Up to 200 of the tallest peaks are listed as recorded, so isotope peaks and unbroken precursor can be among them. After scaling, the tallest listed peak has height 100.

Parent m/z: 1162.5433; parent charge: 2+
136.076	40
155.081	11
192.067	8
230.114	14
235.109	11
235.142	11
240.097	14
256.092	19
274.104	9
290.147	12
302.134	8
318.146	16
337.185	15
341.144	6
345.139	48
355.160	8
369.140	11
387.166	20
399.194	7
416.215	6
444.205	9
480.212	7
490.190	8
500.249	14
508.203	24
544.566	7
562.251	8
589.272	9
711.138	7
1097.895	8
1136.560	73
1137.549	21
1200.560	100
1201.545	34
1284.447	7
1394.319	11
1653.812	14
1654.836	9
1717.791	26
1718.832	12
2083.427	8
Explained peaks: 1200.56 (y_10), 1717.79 (y_15), 302.13 (b_3), 444.21 (b_5), 1136.56 (y_10-CH4SO), 1653.81 (y_15-CH4SO), 355.16 (b_4-H2O), 589.27 (b_6-H2O), 416.22 (a_5), 230.11 (internal SAA), 256.09 (internal DSA-H2O), 274.10 (internal DSA), 318.15 (internal YPG), 345.14 (internal DSAA), 136.08 (Y immonium)
Call: VDSAAYPGYSIPPYYDSM(ox)IAK
Confidence in the match: 0.60
Neutral mass: 2323.072 Da

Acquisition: The sample was obtained from Bacillus subtilis subsp. subtilis str. 168. Digestion of the proteins employed trypsin. Instrument used: Q Exactive.